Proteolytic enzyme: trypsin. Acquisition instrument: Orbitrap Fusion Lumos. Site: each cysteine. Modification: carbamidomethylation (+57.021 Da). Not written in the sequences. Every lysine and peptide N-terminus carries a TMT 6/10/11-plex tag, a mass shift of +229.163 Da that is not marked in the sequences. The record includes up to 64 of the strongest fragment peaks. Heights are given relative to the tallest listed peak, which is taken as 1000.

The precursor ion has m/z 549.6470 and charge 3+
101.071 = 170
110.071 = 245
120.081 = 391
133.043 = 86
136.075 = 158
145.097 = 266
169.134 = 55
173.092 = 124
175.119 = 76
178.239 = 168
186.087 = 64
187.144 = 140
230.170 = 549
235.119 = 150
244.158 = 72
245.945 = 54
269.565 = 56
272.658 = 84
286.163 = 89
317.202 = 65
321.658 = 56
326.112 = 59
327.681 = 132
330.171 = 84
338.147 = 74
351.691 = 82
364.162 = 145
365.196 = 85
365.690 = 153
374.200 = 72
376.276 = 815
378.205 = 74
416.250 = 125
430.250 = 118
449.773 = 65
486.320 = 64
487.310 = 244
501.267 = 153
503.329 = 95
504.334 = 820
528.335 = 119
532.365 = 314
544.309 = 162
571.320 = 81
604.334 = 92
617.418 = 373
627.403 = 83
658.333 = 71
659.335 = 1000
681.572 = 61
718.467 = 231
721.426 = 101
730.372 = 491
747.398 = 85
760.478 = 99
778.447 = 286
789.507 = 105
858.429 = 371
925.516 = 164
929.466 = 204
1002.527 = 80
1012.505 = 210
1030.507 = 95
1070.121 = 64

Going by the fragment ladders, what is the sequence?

For the precursor at m/z 549.6470 in charge state 3+, the neutral mass is 1645.919 Da.

Stepping through the y ions from the C-terminus, beginning from water plus a proton (19.018):
y1 376.276: +357.258 = K(+229.16)
y2 504.334: +128.058 = Q
y3 617.418: +113.084 = L/I
y4 718.467: +101.049 = T
y5 789.507: +71.040 = A
From the last y ion up to MH+: 857.42 = an unassigned stretch

The b ladder begins at 1.007 (a proton) and is read from the N-terminus:
b1 416.250: +415.243 = W with the terminal +229.16
b2 544.309: +128.059 = Q
b3 659.335: +115.026 = D
b4 730.372: +71.037 = A
b5 858.429: +128.057 = Q
b6 929.466: +71.037 = A
b7 1030.507: +101.041 = T
The whole peptide (MH+ - H2O) lies 598.41 above the last b ion, matching an unassigned stretch

The peptide in the match is WQDAQATLQK, at 1645.919 Da by calculation. Note that the steps do not separate L from I.

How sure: 99%
Assignments: y1 (376.28), y2 (504.33), y3 (617.42), y4 (718.47), y5 (789.51), b1 (416.25), b2 (544.31), b3 (659.34), b4 (730.37), b5 (858.43), b6 (929.47), b7 (1030.51), y2-H2O (486.32), y2-NH3 (487.31), y2-NH3^2 (244.16), b7-H2O (1012.51), a7 (1002.53), int. AT-CO (145.10), int. AT (173.09), immonium Q (101.07), whole tag (230.17)